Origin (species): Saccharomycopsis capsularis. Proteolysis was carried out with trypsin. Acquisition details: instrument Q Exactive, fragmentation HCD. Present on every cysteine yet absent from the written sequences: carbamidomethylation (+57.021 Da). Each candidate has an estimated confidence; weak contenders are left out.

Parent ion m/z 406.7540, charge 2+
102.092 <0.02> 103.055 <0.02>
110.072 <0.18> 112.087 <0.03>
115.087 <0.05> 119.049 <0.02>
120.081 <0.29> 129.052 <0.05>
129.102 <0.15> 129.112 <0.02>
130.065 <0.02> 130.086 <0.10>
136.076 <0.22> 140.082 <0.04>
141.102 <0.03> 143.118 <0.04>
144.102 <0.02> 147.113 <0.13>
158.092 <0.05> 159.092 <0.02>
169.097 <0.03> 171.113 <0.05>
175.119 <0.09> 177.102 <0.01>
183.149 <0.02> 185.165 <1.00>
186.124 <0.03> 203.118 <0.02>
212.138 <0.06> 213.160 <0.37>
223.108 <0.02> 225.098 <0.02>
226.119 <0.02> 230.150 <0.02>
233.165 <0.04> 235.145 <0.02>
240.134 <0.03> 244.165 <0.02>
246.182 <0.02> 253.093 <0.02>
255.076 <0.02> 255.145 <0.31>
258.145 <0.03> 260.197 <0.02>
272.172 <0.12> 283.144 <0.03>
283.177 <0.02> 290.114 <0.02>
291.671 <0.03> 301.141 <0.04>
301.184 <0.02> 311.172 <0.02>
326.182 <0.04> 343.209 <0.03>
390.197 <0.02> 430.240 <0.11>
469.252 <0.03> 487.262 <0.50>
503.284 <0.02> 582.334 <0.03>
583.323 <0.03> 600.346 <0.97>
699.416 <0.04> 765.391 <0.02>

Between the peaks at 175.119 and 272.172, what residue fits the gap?
With a residue mass of 97.053, proline (P) matches the gap of 97.053.

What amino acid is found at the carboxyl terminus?
Arginine (R).

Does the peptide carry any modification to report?
No, none.

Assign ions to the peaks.
- 175.12: y1 +R
- 272.17: y2 +P
- 343.21: y3 +A
- 430.24: y4 +S
- 487.26: y5 +G
- 600.35: y6 +L
- 699.42: y7 +V
- 213.16: b2 +LV
- 158.09: y1-NH3
- 255.15: y2-NH3
- 326.18: y3-NH3
- 469.25: y5-H2O
- 582.33: y6-H2O
- 583.32: y6-NH3
- 291.67: y6-H2O++
- 185.17: a2
- 141.10: internal AP-CO
- 143.12: internal LG-CO
- 169.10: internal AP
- 171.11: internal LG
- 240.13: internal LGS-H2O
- 258.15: internal LGS
- 112.09: immonium R-NH3
- 129.11: immonium R

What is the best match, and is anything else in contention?
  LVLGSAPR (prob. 0.99)

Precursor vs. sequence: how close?
The calculated m/z equals 406.7531; accordingly, the error equals +2.3 ppm.

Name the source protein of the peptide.
ATP-dependent RNA helicase DBP10 (DASC09_062640, A0AAV5QWC4, Saccharomycopsis crataegensis), residues 565 to 572.

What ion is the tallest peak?
The ion observed at m/z 185.165 is a2. It represents the first 2 residues (LV), charge 1+, minus CO.

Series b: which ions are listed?
b2.